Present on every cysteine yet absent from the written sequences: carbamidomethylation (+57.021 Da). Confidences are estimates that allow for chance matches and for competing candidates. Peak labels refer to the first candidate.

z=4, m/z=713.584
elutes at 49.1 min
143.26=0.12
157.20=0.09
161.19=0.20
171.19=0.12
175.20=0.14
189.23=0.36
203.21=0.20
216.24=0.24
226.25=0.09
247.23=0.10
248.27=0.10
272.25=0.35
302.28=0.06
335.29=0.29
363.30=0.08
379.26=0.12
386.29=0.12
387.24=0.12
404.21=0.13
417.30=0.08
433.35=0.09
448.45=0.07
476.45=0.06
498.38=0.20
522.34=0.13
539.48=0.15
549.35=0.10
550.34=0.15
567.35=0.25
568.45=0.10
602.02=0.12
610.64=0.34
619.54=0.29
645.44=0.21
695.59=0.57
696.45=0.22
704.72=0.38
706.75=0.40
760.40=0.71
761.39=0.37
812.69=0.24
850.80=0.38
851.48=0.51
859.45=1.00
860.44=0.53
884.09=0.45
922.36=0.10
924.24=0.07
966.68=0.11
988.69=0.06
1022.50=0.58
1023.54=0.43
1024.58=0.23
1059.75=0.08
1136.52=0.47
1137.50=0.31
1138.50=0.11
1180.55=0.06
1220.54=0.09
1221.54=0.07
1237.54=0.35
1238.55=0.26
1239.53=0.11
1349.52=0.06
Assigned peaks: 157.20 [y1-H2O] | 175.20 [y1] | 203.21 [b2] | 302.28 [b3] | 363.30 [y3] | 417.30 [b4] | 448.45 [y9^2+] | 476.45 [y4] | 706.75 [y21^3+] | 812.69 [y24^3+] | 850.80 [y25^3+] | 859.45 [b26^3+] | 884.09 [y26^3+] | 922.36 [y27^3+] | 924.24 [y18^2+] | 988.69 [y19^2+] | 1022.50 [b20^2+] | 1059.75 [y21^2+]
Leading candidate: SDVDMDAAAEATRLHQSASSSASSLSTR
Match confidence: 99%
Other contenders: nothing close
Monoisotopic mass: 2850.3050 Da | Share of listed intensity explained: 28% | Bond coverage: 13 of 27 | Neutral mass: 2850.307 Da | Residues whose order the peaks leave open: M5-A7, A11-S19, S21-S24

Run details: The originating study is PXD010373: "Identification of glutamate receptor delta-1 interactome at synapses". The biological source of the sample is Mus musculus. The study maps proteins that bind the glutamate receptor delta-1 (GluD1) at developing synapses, to explain how it organises inhibitory synapses. GluD1 was immunoprecipitated from synaptic membrane fractions of postnatal day 15 mouse brains in three independent replicates, each compared with a control pull-down using total rabbit IgG. Peptides were generated by digestion with trypsin. Mass spectrometer Orbitrap Fusion Lumos, fragmentation HCD. Fragment tolerance: 0.5 m/z.